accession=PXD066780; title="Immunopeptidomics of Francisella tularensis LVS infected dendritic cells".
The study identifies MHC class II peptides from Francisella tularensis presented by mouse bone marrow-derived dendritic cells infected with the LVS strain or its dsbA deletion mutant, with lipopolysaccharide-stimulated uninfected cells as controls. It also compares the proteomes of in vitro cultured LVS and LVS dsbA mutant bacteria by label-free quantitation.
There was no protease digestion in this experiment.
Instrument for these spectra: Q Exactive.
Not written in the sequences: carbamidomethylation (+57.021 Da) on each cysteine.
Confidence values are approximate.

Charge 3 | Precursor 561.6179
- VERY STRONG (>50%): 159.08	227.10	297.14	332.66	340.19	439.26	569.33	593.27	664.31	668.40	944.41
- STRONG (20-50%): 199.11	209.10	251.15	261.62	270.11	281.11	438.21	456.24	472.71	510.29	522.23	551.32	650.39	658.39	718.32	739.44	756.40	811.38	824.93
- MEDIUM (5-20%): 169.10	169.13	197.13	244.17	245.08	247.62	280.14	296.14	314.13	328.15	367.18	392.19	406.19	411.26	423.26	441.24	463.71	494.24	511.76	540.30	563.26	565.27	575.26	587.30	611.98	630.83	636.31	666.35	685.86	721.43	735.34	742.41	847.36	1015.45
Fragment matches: 281.11 y2 +FD, 718.32 y7, 847.36 y8 +E, 944.41 y9 +P, 472.71 y9++, 1015.45 y10 +A, 456.24 b4, 569.33 b5 +I, 668.40 b6 +V, 739.44 b7 +A, 630.83 b12++, 666.35 b13++ +A, 463.71 y9-H2O++, 551.32 b5-H2O, 650.39 b6-H2O, 721.43 b7-H2O, 280.14 int AHA, 296.14 int SAH, 314.13 int PES, 328.15 int TPE, 340.19 int PEI, 367.18 int SAHA, 439.26 int PEIV, 441.24 int TPEI, 510.29 int PEIVA, 522.23 int PESAH, 593.27 int PESAHA
Shortlist:
#1 KTPEIVAPESAHAAFD	99%
Modified residues: none | Formula: C75H115N19O25 | Backbone bonds with an ion: 9 of 15 | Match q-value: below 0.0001 | Observed mass: 1681.832 Da | Residues the ladder does not order: K1-E4, S10-H12, F15-D16